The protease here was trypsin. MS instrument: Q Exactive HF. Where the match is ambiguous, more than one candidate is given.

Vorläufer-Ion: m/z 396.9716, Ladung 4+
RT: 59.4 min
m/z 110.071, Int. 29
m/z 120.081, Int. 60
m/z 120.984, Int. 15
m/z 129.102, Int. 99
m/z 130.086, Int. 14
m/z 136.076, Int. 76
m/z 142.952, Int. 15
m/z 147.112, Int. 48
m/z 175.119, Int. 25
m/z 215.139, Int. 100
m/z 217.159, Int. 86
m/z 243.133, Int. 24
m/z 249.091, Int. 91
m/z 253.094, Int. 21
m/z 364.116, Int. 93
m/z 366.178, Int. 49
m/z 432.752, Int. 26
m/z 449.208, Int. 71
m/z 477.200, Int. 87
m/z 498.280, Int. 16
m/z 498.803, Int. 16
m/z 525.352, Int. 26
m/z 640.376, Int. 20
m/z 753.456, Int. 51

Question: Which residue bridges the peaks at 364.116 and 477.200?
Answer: Gap 113.084: leucine or isoleucine (L/I), residue mass 113.084.

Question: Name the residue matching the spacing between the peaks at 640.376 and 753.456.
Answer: Difference 113.080, in line with leucine or isoleucine (L/I) (residue mass 113.084).

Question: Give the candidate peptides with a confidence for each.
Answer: M(+15.99)TDIILEIDHLKK
Chance of being right: 0.99

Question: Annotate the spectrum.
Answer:
147.112 → y1
525.352 → y4
640.376 → y5
753.456 → y6
249.091 → b2
364.116 → b3
477.200 → b4
129.102 → y1-H2O
130.086 → y1-NH3
432.752 → y7-H2O(2+)
449.208 → a4
215.139 → int LE-CO
243.133 → int LE
253.094 → int DH
366.178 → int IDH
110.071 → Imm-H

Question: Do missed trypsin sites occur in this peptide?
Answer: The count is 1, after K12.

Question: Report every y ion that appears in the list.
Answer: y1, y4, y5 and y6.